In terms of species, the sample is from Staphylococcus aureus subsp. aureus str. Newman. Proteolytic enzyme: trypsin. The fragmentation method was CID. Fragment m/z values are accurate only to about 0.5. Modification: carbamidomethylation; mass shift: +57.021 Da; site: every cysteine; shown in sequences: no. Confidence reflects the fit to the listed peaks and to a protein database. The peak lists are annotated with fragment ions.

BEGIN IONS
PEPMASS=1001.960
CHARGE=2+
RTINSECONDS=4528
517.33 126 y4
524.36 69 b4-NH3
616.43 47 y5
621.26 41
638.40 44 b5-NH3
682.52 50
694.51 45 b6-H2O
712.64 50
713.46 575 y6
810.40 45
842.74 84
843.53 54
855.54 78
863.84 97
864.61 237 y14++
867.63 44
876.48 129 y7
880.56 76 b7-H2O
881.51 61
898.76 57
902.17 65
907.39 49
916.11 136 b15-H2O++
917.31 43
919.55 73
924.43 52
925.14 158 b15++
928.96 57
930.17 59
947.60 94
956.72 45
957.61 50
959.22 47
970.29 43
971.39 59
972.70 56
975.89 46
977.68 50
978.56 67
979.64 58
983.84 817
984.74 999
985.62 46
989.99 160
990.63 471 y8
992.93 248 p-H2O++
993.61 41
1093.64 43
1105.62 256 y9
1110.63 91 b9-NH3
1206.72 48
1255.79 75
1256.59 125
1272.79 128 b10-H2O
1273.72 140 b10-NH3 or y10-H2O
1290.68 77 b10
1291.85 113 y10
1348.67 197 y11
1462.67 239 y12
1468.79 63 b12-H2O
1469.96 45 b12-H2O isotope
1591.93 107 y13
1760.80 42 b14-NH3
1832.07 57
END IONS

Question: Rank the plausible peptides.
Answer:
- QFK[Label:13C(6)15N(2)]ENGWDNYPVCMAK[Label:13C(6)15N(2)] (firm, 99%)

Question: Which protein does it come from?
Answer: Formate--tetrahydrofolate ligase (fhs, A6QHR5), residues 472 to 487.

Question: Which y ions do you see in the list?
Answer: y4, y5, y6, y7, y8, y9, y10, y11, y12, y13 and y14.

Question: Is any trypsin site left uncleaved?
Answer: None.

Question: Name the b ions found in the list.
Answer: b10 and b15.